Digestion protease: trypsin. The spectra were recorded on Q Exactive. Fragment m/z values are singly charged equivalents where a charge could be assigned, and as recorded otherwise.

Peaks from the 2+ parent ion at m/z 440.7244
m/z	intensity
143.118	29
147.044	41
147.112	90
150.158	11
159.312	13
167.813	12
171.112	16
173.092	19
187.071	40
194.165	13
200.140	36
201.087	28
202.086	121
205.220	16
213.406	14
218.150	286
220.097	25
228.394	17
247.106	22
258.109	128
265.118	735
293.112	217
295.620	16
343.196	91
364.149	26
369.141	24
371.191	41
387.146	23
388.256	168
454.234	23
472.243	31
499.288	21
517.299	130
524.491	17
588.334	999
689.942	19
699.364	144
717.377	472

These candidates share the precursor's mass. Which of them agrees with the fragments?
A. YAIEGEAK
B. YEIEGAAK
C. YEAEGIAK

Best fit: C

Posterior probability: 99%
Explained peaks: 588.334 (y6), 265.118 (a2), 717.377 (y7), 218.150 (y2), 293.112 (b2), 388.256 (y4), 699.364 (y7-H2O), 517.299 (y5), 258.109 (internal AEG), 147.112 (y1), 371.191 (internal AEGI), 187.071 (internal EG), 200.140 (y2-H2O), 143.118 (internal GI-CO), 201.087 (internal EA), 364.149 (b3), 499.288 (y5-H2O), 173.092 (internal EA-CO), 171.112 (internal GI)